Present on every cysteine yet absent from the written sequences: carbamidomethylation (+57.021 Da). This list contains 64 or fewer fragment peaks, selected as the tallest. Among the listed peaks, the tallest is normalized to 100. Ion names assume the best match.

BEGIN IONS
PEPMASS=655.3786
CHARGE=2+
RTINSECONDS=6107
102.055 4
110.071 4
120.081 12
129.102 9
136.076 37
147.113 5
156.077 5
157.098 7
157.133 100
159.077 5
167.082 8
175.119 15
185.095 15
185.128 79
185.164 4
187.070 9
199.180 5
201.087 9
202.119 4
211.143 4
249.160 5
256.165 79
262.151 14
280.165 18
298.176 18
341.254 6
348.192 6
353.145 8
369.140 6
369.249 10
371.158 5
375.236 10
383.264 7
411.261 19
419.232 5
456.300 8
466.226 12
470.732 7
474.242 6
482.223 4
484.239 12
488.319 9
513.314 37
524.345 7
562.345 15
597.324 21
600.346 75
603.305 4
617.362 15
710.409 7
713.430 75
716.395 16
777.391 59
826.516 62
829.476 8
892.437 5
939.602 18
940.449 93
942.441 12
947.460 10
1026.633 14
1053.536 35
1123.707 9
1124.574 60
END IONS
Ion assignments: y1 (175.119) | y5 (513.314) | y6 (600.346) | y7 (713.430) | y8 (826.516) | y9 (939.602) | y10 (1026.633) | y11^2 (562.345) | b2 (187.070) | b4 (371.158) | b5 (484.239) | b6 (597.324) | b7 (710.409) | b4-H2O (353.145) | b5-H2O (466.226) | a2 (159.077) | internal-PSL-H2O (280.165) | internal-PSL (298.176) | internal-PSLL (411.261) | internal-PSLLI (524.345)
Peptide call: ADPSLLISGPLAR
How sure: confident, 99%
Competing matches: none found
Elemental formula: C58H100N16O18
Explained intensity: 36%
Bond coverage: 8 of 12
Order not fixed by the main ion series: A1-D2, G9-A12
Probable second peptide in the scan: AIALYCELISR [z=2] - b2 (185.128) | b3 (256.165) | y2 (262.151) | b4 (369.249) | y3 (375.236) | y4 (488.319) | y5 (617.362) | y6 (777.391) | y8 (1053.536) | y9 (1124.574)

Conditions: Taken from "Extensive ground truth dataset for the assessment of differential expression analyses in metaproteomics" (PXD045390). Protein digestion was performed with trypsin. Tandem mass spectra were obtained on Orbitrap Exploris 480 by means of HCD fragmentation.